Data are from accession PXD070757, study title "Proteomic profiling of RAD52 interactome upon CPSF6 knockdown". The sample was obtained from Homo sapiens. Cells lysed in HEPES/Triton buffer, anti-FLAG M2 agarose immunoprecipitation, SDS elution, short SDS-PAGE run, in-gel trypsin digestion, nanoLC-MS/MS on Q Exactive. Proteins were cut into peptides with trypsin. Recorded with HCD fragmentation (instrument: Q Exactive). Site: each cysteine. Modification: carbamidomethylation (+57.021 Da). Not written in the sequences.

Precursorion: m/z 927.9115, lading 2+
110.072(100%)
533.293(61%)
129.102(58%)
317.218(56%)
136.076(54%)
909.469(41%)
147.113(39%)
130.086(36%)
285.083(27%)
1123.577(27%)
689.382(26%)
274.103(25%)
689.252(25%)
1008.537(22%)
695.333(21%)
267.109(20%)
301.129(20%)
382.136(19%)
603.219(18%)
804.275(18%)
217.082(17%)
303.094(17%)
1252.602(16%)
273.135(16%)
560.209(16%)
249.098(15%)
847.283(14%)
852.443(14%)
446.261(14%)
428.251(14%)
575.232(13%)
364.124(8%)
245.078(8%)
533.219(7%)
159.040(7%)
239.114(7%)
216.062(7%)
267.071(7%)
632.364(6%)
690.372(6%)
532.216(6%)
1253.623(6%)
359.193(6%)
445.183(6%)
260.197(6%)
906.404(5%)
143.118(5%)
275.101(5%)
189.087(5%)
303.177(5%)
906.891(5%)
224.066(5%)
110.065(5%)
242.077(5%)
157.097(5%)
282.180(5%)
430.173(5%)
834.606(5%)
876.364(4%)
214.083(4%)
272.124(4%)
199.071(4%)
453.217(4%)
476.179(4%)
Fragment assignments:
110.072 immonium H
129.102 y1-H2O
130.086 y1-NH3
136.076 immonium Y
147.113 y1
157.097 int(VG)
159.040 b1
189.087 int(SE-CO)
199.071 int(SE-H2O)
216.062 b2
217.082 int(SE)
239.114 int(HE-CO)
245.078 int(ED)
249.098 int(HE-H2O)
260.197 y2
267.109 int(HE)
272.124 int(DVG)
273.135 int(YH-CO)
274.103 int(SEG)
275.101 a3
285.083 b3-H2O
301.129 int(YH)
303.094 b3
317.218 y3
364.124 int(HED-H2O)
382.136 int(HED)
428.251 y4-H2O
430.173 int(YHE)
445.183 int(GSYH)
446.261 y4
533.293 y5
603.219 b5
632.364 y6
689.382 y7
695.333 y13++
847.283 b7
852.443 y8
909.469 y9
1008.537 y10
1123.577 y11
1252.602 y12
Best hit: [+43.0058]-DGSYHEDVGYGVSEGLK (highly likely)
Mods: carbamylation on the N-terminus | Formula: C79H115N21O31 | Mass error: +0.9 ppm | Explained intensity: 84% | Protein: DNA repair protein RAD52 homolog (RAD52, P43351) | Location: 117-133 | Protein's organism: Homo sapiens | Residues the ladder does not order: none